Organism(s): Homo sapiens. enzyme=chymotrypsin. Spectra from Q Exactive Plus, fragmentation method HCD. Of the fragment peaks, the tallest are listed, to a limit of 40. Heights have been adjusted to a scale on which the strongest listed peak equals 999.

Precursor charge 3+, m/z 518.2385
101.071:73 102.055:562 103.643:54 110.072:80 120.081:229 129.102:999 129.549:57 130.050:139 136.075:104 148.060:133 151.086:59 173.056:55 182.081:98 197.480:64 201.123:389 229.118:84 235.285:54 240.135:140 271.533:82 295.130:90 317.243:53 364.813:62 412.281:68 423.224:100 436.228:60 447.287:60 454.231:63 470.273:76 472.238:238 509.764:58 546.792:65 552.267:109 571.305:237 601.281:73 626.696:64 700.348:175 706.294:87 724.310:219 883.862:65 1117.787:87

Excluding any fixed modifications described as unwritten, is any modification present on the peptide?
Yes, namely deamidation on N1.

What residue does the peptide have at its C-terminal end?
Residue: glutamate (E).

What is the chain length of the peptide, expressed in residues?
Residues: 13.

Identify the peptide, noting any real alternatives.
{"N(+0.98)LKDVEEGDEKFE": "confident, 98%"}

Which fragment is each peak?
mz,ion
148.06,y1 +E
295.13,y2 +F
423.22,y3 +K
552.27,y4 +E
724.31,y6 +GD
229.12,b2 +N(+0.98)L
472.24,b4 +KD
571.31,b5 +V
700.35,b6 +E
130.05,y1-H2O
706.29,y6-H2O
454.23,b4-H2O
201.12,a2
173.06,int GD
102.06,E immonium
120.08,F immonium

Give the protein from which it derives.
Ribosome maturation protein SBDS (SBDS, Q9Y3A5), residues 238 to 250.

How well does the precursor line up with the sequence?
Theoretical m/z = 518.2386, thus error = -0.2 ppm.

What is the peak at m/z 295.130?
m/z 295.130, ion y2, the last 2 residues (FE), charge 1+.

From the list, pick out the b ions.
b2, b4, b5 and b6.